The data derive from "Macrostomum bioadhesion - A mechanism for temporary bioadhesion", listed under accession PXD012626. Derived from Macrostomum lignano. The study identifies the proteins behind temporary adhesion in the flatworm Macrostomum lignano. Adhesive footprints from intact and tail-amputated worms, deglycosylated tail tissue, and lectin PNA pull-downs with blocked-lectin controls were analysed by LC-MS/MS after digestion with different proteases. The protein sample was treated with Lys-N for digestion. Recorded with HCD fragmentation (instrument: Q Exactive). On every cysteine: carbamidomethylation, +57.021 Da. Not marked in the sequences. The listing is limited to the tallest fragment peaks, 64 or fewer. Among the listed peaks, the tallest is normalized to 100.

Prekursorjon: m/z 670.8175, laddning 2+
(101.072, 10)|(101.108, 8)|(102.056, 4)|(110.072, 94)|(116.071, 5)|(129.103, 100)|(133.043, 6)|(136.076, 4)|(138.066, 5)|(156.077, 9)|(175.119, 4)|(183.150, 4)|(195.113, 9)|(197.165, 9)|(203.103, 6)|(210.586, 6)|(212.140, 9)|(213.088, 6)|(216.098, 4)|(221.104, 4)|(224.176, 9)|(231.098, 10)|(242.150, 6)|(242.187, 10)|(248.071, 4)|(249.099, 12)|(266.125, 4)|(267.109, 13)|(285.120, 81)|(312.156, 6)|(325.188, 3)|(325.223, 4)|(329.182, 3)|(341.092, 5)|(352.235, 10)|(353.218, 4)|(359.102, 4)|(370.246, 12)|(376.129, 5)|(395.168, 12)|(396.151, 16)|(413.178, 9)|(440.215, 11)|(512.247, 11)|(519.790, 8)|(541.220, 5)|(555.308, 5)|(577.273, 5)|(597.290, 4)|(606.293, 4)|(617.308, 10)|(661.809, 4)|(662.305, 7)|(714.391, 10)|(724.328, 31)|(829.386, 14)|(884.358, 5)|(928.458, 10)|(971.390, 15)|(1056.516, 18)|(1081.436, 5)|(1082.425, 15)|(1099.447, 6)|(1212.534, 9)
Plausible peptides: {"KLQSCPDVQHE": "secure, 99%"}
Modifications: only the fixed ones
Calculated monoisotopic mass: 1339.6190 Da
Error: +1.0 ppm
Bond coverage: 9 of 10
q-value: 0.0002
Measured neutral mass: 1339.620 Da
Stretches of unproven order: P6-D7
Fragment assignments:
(101.072, 10) (imm. Q)|(101.108, 8) (a1)|(102.056, 4) (imm. E)|(110.072, 94) (imm. H)|(116.071, 5) (?)|(129.103, 100) (?)|(133.043, 6) (imm. C(cam))|(136.076, 4) (?)|(138.066, 5) (?)|(156.077, 9) (?)|(175.119, 4) (?)|(183.150, 4) (?)|(195.113, 9) (?)|(197.165, 9) (?)|(203.103, 6) (?)|(210.586, 6) (?)|(212.140, 9) (?)|(213.088, 6) (internal-PD)|(216.098, 4) (internal-QS)|(221.104, 4) (?)|(224.176, 9) (b2-H2O)|(231.098, 10) (?)|(242.150, 6) (internal-LQ)|(242.187, 10) (b2)|(248.071, 4) (internal-SC)|(249.099, 12) (?)|(266.125, 4) (internal-QH)|(267.109, 13) (y2-H2O)|(285.120, 81) (y2)|(312.156, 6) (internal-PDV)|(325.188, 3) (?)|(325.223, 4) (?)|(329.182, 3) (internal-LQS)|(341.092, 5) (?)|(352.235, 10) (b3-H2O)|(353.218, 4) (b3-NH3)|(359.102, 4) (?)|(370.246, 12) (b3)|(376.129, 5) (internal-QSC)|(395.168, 12) (y3-H2O)|(396.151, 16) (y3-NH3)|(413.178, 9) (y3)|(440.215, 11) (internal-PDVQ)|(512.247, 11) (y4)|(519.790, 8) (?)|(541.220, 5) (y9-H2O(2+))|(555.308, 5) (?)|(577.273, 5) (internal-PDVQH)|(597.290, 4) (b10(2+))|(606.293, 4) (?)|(617.308, 10) (b5)|(661.809, 4) (parent-H2O(2+))|(662.305, 7) (parent-NH3(2+))|(714.391, 10) (?)|(724.328, 31) (y6)|(829.386, 14) (b7)|(884.358, 5) (y7)|(928.458, 10) (b8)|(971.390, 15) (y8)|(1056.516, 18) (b9)|(1081.436, 5) (y9-H2O)|(1082.425, 15) (y9-NH3)|(1099.447, 6) (y9)|(1212.534, 9) (y10)